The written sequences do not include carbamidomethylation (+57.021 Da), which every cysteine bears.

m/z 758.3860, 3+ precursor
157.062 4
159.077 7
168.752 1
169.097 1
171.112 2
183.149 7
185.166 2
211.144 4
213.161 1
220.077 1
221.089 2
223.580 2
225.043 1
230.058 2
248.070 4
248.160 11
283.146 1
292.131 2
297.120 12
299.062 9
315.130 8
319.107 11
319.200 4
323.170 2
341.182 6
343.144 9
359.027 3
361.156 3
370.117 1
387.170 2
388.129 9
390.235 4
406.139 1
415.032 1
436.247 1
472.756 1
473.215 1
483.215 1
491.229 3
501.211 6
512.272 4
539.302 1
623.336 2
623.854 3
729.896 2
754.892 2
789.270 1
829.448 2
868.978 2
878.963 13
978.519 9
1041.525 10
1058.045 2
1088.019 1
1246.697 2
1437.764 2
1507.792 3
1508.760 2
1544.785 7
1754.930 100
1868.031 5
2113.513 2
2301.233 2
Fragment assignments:
159.077	b2
171.112	int VA
183.149	int LP-CO
211.144	int LP
220.077	int CS-CO
230.058	int CS-H2O
248.070	int CS
248.160	y2
319.107	b3
319.200	y3
343.144	int CSL-H2O
361.156	int CSL
388.129	b4-H2O
390.235	y4
406.139	b4
501.211	b5-H2O
512.272	int PISVD
829.448	y16 2+
1058.045	y20 2+
1544.785	y15
1754.930	y17
1868.031	y18
Shortlist:
  SACSLPISVDTPRAEVAEAATK [0.90]
Modifications: only the fixed ones | Molecular formula: C95H161N27O35S | Calculated mass: 2272.1369 Da | Order not shown by the fragments: S1-A2, S8-E18, T21-K22

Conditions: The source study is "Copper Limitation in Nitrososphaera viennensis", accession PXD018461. The material is from Nitrososphaera viennensis EN76. Proteolysis: trypsin. Run on Q Exactive Plus. Processing: isotope clusters collapsed and converted to charge 1; other peaks left as measured.